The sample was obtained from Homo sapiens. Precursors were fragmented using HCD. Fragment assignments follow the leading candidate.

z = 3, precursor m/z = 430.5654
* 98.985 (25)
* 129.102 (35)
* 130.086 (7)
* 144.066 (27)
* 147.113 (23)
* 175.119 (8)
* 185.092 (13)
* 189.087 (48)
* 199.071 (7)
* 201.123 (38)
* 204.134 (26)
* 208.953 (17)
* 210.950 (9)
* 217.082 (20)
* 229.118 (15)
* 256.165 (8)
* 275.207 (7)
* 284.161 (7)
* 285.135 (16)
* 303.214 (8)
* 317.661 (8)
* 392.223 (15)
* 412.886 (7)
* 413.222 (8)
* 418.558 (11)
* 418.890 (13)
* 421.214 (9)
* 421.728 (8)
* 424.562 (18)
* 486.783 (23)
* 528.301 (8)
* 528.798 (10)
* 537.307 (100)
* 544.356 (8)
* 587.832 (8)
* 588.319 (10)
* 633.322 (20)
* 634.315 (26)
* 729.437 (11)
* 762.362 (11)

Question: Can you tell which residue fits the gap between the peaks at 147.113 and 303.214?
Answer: The peaks are 156.101 apart, matching arginine (R) with residue mass 156.101.

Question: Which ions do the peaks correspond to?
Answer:
147.113	y1 +K
303.214	y2 +R
544.356	y4 +QL
729.437	y6 +GQ
486.783	y8++ +DK
537.307	y9++ +T
587.832	y10++ +T
392.223	y10+++
217.082	b2 +DT
129.102	y1-H2O
130.086	y1-NH3
528.301	y9-H2O++
528.798	y9-NH3++
199.071	b2-H2O
189.087	a2
424.562	precursor-H2O+++

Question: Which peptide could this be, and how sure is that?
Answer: DTTDKGQQLRK
Estimated confidence: very high